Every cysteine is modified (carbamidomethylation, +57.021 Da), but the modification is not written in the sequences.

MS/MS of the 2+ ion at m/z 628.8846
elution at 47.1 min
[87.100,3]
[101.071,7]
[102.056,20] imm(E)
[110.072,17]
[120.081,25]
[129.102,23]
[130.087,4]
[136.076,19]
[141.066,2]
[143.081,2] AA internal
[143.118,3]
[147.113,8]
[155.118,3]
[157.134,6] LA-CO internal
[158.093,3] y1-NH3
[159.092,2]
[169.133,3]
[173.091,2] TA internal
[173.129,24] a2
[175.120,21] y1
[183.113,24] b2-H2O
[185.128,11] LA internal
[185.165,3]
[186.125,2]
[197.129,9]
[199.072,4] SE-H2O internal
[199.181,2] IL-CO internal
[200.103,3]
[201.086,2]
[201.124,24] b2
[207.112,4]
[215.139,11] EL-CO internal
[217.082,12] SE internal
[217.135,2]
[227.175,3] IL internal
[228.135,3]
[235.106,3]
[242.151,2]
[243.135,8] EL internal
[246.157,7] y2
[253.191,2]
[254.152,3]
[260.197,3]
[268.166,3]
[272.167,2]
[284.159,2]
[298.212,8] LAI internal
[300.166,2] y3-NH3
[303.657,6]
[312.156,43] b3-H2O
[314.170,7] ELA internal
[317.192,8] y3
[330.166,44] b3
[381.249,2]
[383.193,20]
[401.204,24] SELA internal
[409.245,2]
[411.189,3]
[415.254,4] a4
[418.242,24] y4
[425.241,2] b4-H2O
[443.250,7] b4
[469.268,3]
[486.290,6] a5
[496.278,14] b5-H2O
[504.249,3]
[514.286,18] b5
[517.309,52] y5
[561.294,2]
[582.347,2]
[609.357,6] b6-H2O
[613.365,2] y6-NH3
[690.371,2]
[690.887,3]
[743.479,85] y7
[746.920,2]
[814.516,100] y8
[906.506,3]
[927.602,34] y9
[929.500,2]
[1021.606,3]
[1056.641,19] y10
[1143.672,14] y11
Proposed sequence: LSELAILVTAAR
P(correct): 99%
Alternatives: none
Modifications: none
Formula: C56H101N15O17
Explained intensity: 76%
Cleavages seen: 10 of 11
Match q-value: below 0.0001
Measured neutral mass: 1255.755 Da

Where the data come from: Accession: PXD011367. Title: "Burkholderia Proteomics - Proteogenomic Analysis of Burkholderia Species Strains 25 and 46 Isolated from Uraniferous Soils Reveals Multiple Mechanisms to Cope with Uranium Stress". The sample analysed here came from Burkholderia sp. H5.7(2011). Recorded for this sample: strain: SRS-46; genome: SAMN08567954; material: cells; treatment: uranyl nitrate; dose: 1000 µM uranium; time: 1 day; medium: 4 M medium with 0.04% yeast extract. The protein sample was treated with trypsin for digestion. Spectra were acquired on Q Exactive.